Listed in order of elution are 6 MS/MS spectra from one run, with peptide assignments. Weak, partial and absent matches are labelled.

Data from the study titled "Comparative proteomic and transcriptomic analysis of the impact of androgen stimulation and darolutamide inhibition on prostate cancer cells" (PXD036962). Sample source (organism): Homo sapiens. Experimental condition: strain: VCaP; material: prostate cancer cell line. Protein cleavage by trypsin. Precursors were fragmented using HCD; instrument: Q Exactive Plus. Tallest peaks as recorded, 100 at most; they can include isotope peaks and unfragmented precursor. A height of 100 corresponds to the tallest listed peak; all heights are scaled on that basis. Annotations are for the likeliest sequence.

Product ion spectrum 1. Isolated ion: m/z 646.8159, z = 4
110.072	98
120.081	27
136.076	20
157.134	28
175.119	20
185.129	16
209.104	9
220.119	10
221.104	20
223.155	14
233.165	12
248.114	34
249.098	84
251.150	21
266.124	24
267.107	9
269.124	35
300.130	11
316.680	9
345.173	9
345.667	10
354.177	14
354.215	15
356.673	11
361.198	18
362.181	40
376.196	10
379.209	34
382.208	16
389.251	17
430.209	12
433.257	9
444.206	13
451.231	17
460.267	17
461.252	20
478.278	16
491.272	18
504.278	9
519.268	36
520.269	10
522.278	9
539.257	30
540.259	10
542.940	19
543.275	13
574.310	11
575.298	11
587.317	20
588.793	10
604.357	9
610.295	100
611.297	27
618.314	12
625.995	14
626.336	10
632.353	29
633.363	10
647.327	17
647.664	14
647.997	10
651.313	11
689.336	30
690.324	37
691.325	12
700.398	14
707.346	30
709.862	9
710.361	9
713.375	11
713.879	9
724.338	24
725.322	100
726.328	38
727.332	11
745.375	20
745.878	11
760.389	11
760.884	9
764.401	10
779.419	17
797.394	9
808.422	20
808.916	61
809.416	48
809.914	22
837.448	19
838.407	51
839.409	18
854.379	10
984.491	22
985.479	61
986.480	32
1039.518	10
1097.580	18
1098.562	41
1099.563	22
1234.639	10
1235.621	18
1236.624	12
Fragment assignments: 110.072 = immonium H | 120.081 = immonium F | 136.076 = immonium Y | 175.119 = y1 | 223.155 = HI-28 internal | 248.114 = b2-18 | 249.098 = b2-17 | 251.150 = HI internal | 266.124 = b2 | 269.124 = NPG internal | 345.173 = b6-18^2 | 345.667 = b6-17^2 | 354.177 = b6^2 | 361.198 = b3-18 | 362.181 = b3-17 | 376.196 = y3 | 379.209 = b3 | 382.208 = PGNL internal | 460.267 = b4-18 | 461.252 = b4-17 | 478.278 = b4 | 519.268 = PGNLH internal | 520.269 = PGNLH internal isotope | 539.257 = y4 | 540.259 = y4 isotope | 574.310 = b5-18 | 575.298 = b5-17 | 610.295 = y5 | 611.297 = y5 isotope | 618.314 = y10^2 | 632.353 = PGNLHL internal | 689.336 = b6-18 | 690.324 = b6-17 | 691.325 = b6-17 isotope | 707.346 = b6 | 725.322 = y6 | 726.328 = y6 isotope | 727.332 = y6 2nd isotope | 760.389 = y13^2 | 760.884 = y13^2 isotope | 808.916 = y14^2 | 809.416 = y14^2 isotope | 809.914 = y14^2 2nd isotope | 838.407 = y7 | 839.409 = y7 isotope | 854.379 = b7 | 985.479 = y8 | 986.480 = y8 isotope | 1098.562 = y9 | 1099.563 = y9 isotope | 1235.621 = y10 | 1236.624 = y10 isotope
Leading candidate: QHIVNDM(+15.99)NPGNLHLFIN(+0.98)AYNSR
Confidence in the match: 0.99
Other possibilities: none found

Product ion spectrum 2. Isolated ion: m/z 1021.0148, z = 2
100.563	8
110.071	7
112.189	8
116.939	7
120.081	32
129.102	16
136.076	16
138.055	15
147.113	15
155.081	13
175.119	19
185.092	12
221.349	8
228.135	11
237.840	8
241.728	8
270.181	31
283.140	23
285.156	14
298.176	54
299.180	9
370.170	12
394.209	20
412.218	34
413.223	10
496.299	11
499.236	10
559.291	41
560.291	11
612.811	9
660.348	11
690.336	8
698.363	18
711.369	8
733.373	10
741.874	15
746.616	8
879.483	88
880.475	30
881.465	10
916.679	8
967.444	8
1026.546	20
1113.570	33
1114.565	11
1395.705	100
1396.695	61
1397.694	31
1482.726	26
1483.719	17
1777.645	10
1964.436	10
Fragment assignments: 110.071 = immonium H | 120.081 = immonium F | 155.081 = PG internal | 175.119 = y1 | 185.092 = b2 | 228.135 = LN internal | 270.181 = a3 | 283.140 = PGQ internal | 285.156 = GLN internal | 298.176 = b3 | 299.180 = b3 isotope | 370.170 = SPGQ internal | 394.209 = b4-18 | 412.218 = b4 | 413.223 = b4 isotope | 496.299 = y4 | 559.291 = b5 | 560.291 = b5 isotope | 612.811 = y11-17^2 | 698.363 = y13^2 | 741.874 = y14^2 | 879.483 = y8 | 1026.546 = y9 | 1113.570 = y10 | 1114.565 = y10 isotope | 1395.705 = y13 | 1482.726 = y14 | 1483.719 = y14 isotope
Leading candidate: (+27.99)-VGLNFSPGQSFPASQAHLR
Confidence in the match: 0.90
Other possibilities: none found

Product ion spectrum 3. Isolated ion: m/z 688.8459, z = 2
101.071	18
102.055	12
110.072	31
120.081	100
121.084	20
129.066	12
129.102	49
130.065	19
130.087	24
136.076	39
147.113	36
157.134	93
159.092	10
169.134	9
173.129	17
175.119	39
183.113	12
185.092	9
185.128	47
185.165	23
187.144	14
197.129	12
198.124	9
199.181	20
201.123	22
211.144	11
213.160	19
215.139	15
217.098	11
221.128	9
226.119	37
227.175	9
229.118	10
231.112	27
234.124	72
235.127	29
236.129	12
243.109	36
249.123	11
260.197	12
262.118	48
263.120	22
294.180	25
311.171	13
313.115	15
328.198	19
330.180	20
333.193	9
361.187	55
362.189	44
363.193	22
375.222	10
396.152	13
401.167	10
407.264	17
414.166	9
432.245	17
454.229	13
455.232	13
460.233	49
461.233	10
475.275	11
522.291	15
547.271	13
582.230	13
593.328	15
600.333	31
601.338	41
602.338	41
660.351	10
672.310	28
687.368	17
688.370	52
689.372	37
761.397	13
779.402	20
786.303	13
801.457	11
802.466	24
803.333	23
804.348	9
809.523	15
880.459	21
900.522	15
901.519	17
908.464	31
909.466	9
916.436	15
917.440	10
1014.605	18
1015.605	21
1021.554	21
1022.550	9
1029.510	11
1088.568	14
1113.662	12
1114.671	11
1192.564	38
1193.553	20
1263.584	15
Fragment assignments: 120.081 = immonium F | 121.084 = immonium F isotope | 129.102 = y1-18 | 130.087 = y1-17 | 147.113 = y1 | 157.134 = a2 | 159.092 = immonium W | 185.128 = b2 | 294.180 = y2 | 313.115 = ASD(-18.01)G internal | 407.264 = y3 | 522.291 = y4 | 593.328 = y5 | 761.397 = y6-18 | 779.402 = y6 | 880.459 = y7 | 1192.564 = y11
Leading candidate: LASD(-18.01)GATWADIFK
Confidence in the match: 0.65
Other possibilities: LAS(-18.01)DGATWADIFK [0.20]
The doubt is over which residue is modified.

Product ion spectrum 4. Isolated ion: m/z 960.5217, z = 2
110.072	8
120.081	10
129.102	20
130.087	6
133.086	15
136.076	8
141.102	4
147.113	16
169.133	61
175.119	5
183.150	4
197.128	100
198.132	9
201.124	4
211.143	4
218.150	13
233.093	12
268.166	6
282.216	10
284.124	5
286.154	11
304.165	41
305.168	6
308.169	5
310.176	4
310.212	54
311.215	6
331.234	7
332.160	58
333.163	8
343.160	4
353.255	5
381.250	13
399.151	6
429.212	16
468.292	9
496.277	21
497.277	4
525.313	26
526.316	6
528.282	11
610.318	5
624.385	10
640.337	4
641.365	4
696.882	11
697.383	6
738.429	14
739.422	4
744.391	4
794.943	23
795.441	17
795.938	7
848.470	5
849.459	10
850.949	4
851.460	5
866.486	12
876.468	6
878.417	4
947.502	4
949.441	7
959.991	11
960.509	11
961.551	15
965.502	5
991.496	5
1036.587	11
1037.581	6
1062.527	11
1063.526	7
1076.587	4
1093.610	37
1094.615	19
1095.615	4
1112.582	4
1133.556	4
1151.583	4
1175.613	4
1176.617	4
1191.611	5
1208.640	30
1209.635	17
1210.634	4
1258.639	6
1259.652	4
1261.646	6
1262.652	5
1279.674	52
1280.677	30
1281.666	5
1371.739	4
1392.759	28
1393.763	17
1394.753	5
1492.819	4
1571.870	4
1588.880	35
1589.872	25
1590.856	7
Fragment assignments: 110.072 = immonium H | 120.081 = immonium F | 129.102 = y1-18 | 130.087 = y1-17 | 147.113 = y1 | 169.133 = VP-28 internal | 197.128 = VP internal | 198.132 = VP internal isotope | 201.124 = y2-17 | 218.150 = y2 | 233.093 = b2 | 304.165 = a3 | 305.168 = a3 isotope | 308.169 = GHI internal | 310.212 = PVI internal | 311.215 = PVI internal isotope | 331.234 = y3 | 332.160 = b3 | 333.163 = b3 isotope | 343.160 = DGGI internal | 381.250 = PVIA internal | 429.212 = b4 | 468.292 = y4 | 496.277 = PVIAD internal | 497.277 = PVIAD internal isotope | 525.313 = y5 | 526.316 = y5 isotope | 528.282 = b5 | 624.385 = y6 | 640.337 = y13^2 | 641.365 = b6 | 696.882 = y14^2 | 697.383 = y14^2 isotope | 738.429 = y7 | 794.943 = y16^2 | 795.441 = y16^2 isotope | 795.938 = y16^2 2nd isotope | 849.459 = y8-17 | 866.486 = y8 | 1036.587 = y10 | 1076.587 = y11-17 | 1093.610 = y11 | 1094.615 = y11 isotope | 1095.615 = y11 2nd isotope | 1191.611 = y12-17 | 1208.640 = y12 | 1209.635 = y12 isotope | 1210.634 = y12 2nd isotope | 1279.674 = y13 | 1280.677 = y13 isotope | 1392.759 = y14 | 1393.763 = y14 isotope | 1588.880 = y16 | 1589.872 = y16 isotope
Leading candidate: (+27.99)-FGVPVIADGGIQNVGHIAK
Confidence in the match: 0.90
Other possibilities: none found

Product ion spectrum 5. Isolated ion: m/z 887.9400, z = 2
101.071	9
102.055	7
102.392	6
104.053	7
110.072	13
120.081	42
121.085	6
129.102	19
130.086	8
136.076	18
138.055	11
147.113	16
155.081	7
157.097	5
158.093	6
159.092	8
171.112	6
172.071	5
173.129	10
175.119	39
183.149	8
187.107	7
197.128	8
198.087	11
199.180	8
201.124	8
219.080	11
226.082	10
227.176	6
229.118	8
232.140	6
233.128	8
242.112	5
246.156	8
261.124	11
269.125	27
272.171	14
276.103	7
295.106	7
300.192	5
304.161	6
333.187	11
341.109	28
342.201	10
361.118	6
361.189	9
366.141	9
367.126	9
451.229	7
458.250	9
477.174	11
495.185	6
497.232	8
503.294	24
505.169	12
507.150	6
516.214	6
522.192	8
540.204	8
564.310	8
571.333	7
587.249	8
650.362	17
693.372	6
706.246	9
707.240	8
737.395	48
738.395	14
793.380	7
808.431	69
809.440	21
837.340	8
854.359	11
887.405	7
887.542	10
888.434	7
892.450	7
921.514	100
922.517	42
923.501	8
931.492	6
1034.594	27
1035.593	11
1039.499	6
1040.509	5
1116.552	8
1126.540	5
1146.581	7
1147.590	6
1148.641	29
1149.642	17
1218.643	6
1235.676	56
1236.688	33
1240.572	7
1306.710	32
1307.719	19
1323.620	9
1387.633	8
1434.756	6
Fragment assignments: 101.071 = immonium Q | 120.081 = immonium F | 121.085 = immonium F isotope | 158.093 = y1-17 | 171.112 = GL internal | 173.129 = LS-28 internal | 175.119 = y1 | 198.087 = a3 | 199.180 = IL-28 internal | 201.124 = LS internal | 226.082 = b3 | 227.176 = IL internal | 246.156 = y2 | 333.187 = y3 | 341.109 = b4 | 503.294 = y5 | 522.192 = b6-18 | 540.204 = b6 | 650.362 = y6 | 737.395 = y7 | 738.395 = y7 isotope | 808.431 = y8 | 809.440 = y8 isotope | 837.340 = b9-17 | 854.359 = b9 | 921.514 = y9 | 922.517 = y9 isotope | 1034.594 = y10 | 1035.593 = y10 isotope | 1148.641 = y11 | 1149.642 = y11 isotope | 1218.643 = y12-17 | 1235.676 = y12 | 1236.688 = y12 isotope | 1306.710 = y13 | 1307.719 = y13 isotope | 1434.756 = y14
Leading candidate: GD(-18.01)ADQASNILASFGLSAR
Confidence in the match: 0.65
Other possibilities: GDAD(-18.01)QASNILASFGLSAR [0.20]
The doubt is over which residue is modified.

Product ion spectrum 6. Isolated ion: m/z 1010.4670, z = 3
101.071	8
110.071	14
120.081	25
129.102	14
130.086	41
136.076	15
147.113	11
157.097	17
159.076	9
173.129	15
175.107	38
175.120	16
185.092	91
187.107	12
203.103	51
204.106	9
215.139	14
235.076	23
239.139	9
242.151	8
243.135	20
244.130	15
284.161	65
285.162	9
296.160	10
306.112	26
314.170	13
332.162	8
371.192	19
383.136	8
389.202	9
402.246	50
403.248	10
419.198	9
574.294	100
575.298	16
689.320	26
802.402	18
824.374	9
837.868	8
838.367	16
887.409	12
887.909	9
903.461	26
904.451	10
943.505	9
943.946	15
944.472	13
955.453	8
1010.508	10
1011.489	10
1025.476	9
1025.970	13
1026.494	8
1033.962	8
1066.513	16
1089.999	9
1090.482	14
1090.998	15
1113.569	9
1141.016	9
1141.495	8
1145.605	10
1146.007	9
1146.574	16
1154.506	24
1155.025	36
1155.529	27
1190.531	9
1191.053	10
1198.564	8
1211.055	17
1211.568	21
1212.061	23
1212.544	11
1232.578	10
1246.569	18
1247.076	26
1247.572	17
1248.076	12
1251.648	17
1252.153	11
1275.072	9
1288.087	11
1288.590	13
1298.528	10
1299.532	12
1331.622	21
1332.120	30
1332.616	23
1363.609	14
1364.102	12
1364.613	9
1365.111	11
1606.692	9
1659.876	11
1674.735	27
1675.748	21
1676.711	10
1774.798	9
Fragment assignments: 110.071 = immonium H | 136.076 = immonium Y | 175.107 = a2 | 175.120 = y1 | 185.092 = b2-18 | 203.103 = b2 | 204.106 = b2 isotope | 284.161 = b3-18 | 285.162 = b3-18 isotope | 296.160 = ALE-18 internal | 306.112 = SM(+15.99)A internal | 314.170 = ALE internal | 332.162 = M(+15.99)AL internal | 371.192 = b4-18 | 389.202 = b4 | 402.246 = y3 | 403.248 = y3 isotope | 419.198 = SM(+15.99)AL internal | 574.294 = y5 | 575.298 = y5 isotope | 689.320 = y6 | 802.402 = y7 | 903.461 = y8 | 1026.494 = y18^2 | 1066.513 = y9 | 1090.998 = y19^2 | 1141.495 = b10
Leading candidate: TTVSM(+15.99)ALEEYLVCHGIPCYTLDGDNIR
Confidence in the match: 0.99
Other possibilities: none found